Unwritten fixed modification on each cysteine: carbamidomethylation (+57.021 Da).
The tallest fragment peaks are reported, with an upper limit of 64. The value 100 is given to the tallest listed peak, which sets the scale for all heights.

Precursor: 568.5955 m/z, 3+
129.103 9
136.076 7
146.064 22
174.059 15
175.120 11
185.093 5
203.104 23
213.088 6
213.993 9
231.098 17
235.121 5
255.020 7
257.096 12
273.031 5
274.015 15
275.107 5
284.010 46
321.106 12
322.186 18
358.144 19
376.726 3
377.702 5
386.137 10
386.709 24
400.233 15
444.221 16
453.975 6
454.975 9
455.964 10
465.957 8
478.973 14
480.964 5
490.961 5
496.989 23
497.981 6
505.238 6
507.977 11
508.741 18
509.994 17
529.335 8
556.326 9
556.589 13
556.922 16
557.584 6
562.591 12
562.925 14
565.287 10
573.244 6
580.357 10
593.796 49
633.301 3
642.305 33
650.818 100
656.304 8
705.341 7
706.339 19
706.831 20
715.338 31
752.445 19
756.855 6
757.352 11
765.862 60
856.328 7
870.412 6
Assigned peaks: 175.120 = y1 +R | 400.233 = y3 +PQ | 556.326 = y4 +R | 322.186 = y5++ +S | 386.709 = y6++ +E | 444.221 = y7++ +D | 508.741 = y8++ +E | 565.287 = y9++ +L | 593.796 = y10++ +G | 650.818 = y11++ +N | 715.338 = y12++ +E | 765.862 = y13++ +T | 174.059 = b1 +[+42.0106]-M | 275.107 = b2 +T | 377.702 = y6-H2O++ | 870.412 = y7-NH3 | 642.305 = y11-NH3++ | 706.339 = y12-H2O++ | 706.831 = y12-NH3++ | 756.855 = y13-H2O++ | 757.352 = y13-NH3++ | 257.096 = b2-H2O | 386.137 = b3-H2O | 146.064 = a1 | 562.591 = precursor-H2O+++ | 562.925 = precursor-NH3+++ | 203.104 = int(TE-CO) | 213.088 = int(TE-H2O) | 231.098 = int(TE)
Peptide call: [+42.0106]-MTENGLEDESRPQR
Match confidence: high, 99%
Theoretical neutral mass: 1702.7581 Da
Intensity explained: 62%
Cleavages seen: 12 of 13
Protein: RNA-binding protein FXR2 (FXR2, P51116)
Position in protein: 571-584

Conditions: Taxonomy: Homo sapiens. Ion dissociation was performed by HCD.